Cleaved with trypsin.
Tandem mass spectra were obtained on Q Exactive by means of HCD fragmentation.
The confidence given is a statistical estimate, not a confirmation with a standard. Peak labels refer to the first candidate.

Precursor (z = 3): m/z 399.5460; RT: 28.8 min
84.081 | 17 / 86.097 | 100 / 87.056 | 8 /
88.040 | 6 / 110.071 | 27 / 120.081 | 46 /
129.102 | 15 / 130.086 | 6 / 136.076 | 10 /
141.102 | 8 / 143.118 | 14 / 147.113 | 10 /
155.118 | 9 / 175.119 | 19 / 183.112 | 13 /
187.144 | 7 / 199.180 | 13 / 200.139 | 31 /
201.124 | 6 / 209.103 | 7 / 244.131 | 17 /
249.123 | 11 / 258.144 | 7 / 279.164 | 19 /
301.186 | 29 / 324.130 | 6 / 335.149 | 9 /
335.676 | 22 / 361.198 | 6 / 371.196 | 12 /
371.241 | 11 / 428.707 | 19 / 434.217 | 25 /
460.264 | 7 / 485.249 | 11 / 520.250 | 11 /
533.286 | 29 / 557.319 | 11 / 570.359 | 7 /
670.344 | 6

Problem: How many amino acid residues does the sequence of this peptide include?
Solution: Length: 10 residues.

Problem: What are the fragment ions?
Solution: 86.097 [Imm-L/I], 87.056 [a1], 88.040 [Imm-D], 110.071 [Imm-H], 175.119 [y1], 200.139 [a2], 209.103 [internal AH], 324.130 [internal DAH], 335.149 [y2], 335.676 [y5 2+], 371.196 [y6 2+], 428.707 [y7 2+], 434.217 [y3], 485.249 [y8 2+], 533.286 [y4], 670.344 [y5]

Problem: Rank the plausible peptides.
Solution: NLLDAHVVC(cam)R (99%)